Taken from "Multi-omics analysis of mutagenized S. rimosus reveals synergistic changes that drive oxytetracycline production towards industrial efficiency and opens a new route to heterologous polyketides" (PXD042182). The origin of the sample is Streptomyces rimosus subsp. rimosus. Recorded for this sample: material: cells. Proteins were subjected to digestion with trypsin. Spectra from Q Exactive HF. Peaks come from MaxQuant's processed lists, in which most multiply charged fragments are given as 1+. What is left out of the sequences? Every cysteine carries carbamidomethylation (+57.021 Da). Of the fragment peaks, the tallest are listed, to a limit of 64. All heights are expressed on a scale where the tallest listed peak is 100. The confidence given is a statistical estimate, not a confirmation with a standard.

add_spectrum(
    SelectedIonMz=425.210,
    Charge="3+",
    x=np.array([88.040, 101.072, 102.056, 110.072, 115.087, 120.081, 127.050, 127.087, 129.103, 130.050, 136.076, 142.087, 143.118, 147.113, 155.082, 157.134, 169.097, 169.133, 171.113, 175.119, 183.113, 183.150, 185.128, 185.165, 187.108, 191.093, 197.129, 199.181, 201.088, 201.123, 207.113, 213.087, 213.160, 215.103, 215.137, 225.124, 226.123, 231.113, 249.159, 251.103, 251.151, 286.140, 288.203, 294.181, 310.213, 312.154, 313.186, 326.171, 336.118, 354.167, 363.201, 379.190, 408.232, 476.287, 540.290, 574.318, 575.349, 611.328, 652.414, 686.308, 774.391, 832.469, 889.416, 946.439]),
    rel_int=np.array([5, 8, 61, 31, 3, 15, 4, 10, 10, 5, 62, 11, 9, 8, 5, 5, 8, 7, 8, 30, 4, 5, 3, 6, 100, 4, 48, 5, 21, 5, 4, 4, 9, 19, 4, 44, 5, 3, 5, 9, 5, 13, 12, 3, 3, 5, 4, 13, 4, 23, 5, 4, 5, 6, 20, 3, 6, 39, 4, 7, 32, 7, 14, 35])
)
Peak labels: a1 at 88.040; imm. H at 110.072; imm. Y at 136.076; internal LG-CO at 143.118; internal LG at 171.113; y1 at 175.119; internal VL-CO at 185.165; a2 at 187.108; internal VL at 213.160; b2 at 215.103; internal HL at 251.151; internal LGD at 286.140; y2 at 288.203; internal GDY at 336.118; y6-NH3 2+ at 379.190; y3-NH3 at 408.232; y4 at 540.290; y5 at 611.328; y6 at 774.391; y7 at 889.416; y8 at 946.439
Rank 1: DVLGDYADHLR - almost certain
Explained intensity: 52% | Bonds covered: 8 of 10 | Protein match: Phosphomannomutase/phosphoglucomutase (algC, A0ABY3Z534) | Position in protein: 152-162 | Neutral mass: 1272.608 Da